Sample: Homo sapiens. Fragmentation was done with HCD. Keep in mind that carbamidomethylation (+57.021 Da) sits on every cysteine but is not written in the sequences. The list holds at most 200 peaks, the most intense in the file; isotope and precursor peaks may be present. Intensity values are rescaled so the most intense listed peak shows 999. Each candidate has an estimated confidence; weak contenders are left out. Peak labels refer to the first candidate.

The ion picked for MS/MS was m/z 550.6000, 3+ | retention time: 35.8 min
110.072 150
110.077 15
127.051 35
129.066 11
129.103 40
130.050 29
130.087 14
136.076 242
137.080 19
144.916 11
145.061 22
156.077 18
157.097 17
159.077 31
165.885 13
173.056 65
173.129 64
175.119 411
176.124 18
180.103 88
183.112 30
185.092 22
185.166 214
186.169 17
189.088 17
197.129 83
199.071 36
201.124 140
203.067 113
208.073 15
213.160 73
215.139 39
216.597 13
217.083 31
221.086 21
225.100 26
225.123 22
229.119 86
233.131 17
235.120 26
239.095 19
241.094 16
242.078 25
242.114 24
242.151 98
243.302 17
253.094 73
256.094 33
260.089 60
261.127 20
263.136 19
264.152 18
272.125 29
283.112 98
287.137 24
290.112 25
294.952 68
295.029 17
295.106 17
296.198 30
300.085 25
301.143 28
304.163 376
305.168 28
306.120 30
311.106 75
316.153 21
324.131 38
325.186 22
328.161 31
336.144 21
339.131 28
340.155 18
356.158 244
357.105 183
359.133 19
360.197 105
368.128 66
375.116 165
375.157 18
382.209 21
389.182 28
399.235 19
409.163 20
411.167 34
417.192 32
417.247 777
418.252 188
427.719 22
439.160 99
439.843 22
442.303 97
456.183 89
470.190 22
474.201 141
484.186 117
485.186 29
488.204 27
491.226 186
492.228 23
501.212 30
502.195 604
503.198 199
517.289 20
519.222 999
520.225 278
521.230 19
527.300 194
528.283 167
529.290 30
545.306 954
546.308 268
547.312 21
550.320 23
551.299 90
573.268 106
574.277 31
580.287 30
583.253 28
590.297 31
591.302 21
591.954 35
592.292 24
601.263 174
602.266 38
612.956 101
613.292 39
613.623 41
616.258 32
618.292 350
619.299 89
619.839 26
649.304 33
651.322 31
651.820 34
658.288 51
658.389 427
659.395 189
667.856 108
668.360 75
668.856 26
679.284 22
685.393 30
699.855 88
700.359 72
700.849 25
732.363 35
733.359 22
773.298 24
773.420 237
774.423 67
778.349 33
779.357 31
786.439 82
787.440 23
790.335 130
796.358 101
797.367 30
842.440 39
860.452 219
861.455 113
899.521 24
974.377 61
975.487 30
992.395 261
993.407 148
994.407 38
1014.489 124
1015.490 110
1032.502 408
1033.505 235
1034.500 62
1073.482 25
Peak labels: 175.12 -> y1, 304.16 -> y2, 417.25 -> y3, 545.31 -> y4, 658.39 -> y5, 773.42 -> y6, 860.45 -> y7, 975.49 -> y8, 1032.50 -> y9, 185.09 -> b2, 242.11 -> b3, 356.16 -> b4, 519.22 -> b5, 618.29 -> b6, 790.34 -> b8, 992.40 -> b10, 287.14 -> y2-NH3, 399.24 -> y3-H2O, 527.30 -> y4-H2O, 528.28 -> y4-NH3, 264.15 -> y4-H2O^2+, 842.44 -> y7-H2O, 1014.49 -> y9-H2O, 339.13 -> b4-NH3, 501.21 -> b5-H2O, 502.20 -> b5-NH3, 601.26 -> b6-NH3, 658.29 -> b7-NH3, 157.10 -> a2, 328.16 -> a4, 491.23 -> a5, 590.30 -> a6, 127.05 -> SG-H2O internal, 145.06 -> SG internal, 173.06 -> GD internal, 201.12 -> DL-CO internal, 203.07 -> DS internal, 229.12 -> DL internal, 242.08 -> GDS-H2O internal, 242.15 -> LQ internal, 260.09 -> GDS internal, 272.13 -> VGD internal, 316.15 -> SDL internal, 375.12 -> GDSD internal, 136.08 -> immonium Y, 137.08 -> immonium Y M+1, 176.12 -> y1 M+1, 305.17 -> y2 M+1, 418.25 -> y3 M+1, 492.23 -> a5 M+1, 503.20 -> b5-NH3 M+1, 520.23 -> b5 M+1, 521.23 -> b5 M+2, 529.29 -> y4-NH3 M+1, 546.31 -> y4 M+1, 547.31 -> y4 M+2, 591.30 -> a6 M+1, 602.27 -> b6-NH3 M+1, 619.30 -> b6 M+1, 659.40 -> y5 M+1, 774.42 -> y6 M+1, 861.46 -> y7 M+1, 1015.49 -> y9-H2O M+1, 1033.51 -> y9 M+1, 1034.50 -> y9 M+2
Shortlist: {"PSGNYVGDSDLQLER": "99%"}
Modifications: none; Elemental formula: C69H108N20O27; Theoretical neutral mass: 1648.7693 Da; Precursor error: +5.4 ppm; Protein: Tubulin beta-3 chain (TUBB3, Q13509); Residues: 32-46; Protein's organism: Homo sapiens; Measured neutral mass: 1648.778 Da